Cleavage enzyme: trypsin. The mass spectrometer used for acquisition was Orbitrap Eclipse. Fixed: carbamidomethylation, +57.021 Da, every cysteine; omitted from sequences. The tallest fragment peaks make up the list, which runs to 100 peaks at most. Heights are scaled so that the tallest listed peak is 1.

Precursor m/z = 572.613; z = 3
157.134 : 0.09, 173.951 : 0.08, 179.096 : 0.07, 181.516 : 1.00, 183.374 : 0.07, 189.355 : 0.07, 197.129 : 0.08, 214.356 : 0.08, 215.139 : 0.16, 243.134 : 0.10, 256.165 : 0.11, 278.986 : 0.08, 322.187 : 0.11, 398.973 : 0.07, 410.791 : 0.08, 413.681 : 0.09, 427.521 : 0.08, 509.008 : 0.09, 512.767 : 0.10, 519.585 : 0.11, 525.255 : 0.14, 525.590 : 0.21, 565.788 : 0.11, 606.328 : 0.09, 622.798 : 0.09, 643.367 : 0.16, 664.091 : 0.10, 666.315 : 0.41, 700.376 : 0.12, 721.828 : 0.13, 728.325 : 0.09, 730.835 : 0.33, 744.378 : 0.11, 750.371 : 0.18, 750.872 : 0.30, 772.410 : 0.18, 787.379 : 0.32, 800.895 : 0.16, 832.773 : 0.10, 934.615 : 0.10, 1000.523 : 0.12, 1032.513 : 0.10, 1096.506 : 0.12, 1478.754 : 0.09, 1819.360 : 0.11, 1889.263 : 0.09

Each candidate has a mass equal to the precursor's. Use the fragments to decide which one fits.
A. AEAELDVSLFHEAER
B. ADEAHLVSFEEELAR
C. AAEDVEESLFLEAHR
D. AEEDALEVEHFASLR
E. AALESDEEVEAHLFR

E

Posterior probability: 0.99
Ions assigned: [(322.19, "y(2)"), (643.37, "y(5)"), (772.41, "y(6)"), (1000.52, "y(8)"), (622.80, "y(10)²⁺"), (666.32, "y(11)²⁺"), (730.84, "y(12)²⁺"), (787.38, "y(13)²⁺"), (525.26, "y(13)³⁺"), (256.17, "b(3)"), (721.83, "y(12)-H2O²⁺"), (525.59, "y(13)³⁺+i")]